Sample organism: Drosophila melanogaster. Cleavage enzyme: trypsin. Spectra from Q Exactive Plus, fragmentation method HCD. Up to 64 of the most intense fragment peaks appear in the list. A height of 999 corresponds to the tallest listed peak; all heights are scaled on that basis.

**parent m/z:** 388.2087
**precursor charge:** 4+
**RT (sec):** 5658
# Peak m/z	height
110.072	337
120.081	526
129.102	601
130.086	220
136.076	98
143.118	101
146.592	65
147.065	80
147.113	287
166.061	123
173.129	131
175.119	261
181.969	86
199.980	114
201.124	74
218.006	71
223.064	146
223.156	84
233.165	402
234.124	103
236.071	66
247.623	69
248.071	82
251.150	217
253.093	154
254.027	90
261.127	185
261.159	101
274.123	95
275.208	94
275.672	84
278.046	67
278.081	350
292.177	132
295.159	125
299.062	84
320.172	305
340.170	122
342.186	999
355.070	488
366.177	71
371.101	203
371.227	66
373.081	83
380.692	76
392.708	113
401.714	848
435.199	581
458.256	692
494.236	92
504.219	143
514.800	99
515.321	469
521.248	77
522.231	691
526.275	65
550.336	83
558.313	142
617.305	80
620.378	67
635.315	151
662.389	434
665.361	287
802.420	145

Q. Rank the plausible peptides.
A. RYDSILHDFQKK
Confidence: secure, 99%
Alternative assignments: none

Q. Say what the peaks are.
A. 401.71 y(6)++, 458.26 y(7)++, 522.23 b(4)+, 129.10 y(1)-H2O+, 435.20 b(3)+, 120.08 immonium F, 110.07 immonium H, 320.17 b(2)+, 147.11 y(1)+, 665.36 y(5)+, 130.09 y(1)-NH3+, 251.15 int LH, 253.09 int HD, 635.32 b(5)+, 802.42 y(6)+, 504.22 b(4)-H2O+, 558.31 y(9)++, 292.18 a(2)+, 173.13 int SI-CO, 392.71 y(6)-H2O++, 514.80 y(8)++, 136.08 immonium Y, 275.21 y(2)+, 494.24 a(4)+, 275.67 y(4)++, 223.16 int LH-CO, 550.34 y(4)+, 617.31 b(5)-H2O+, 201.12 int SI, 366.18 int LHD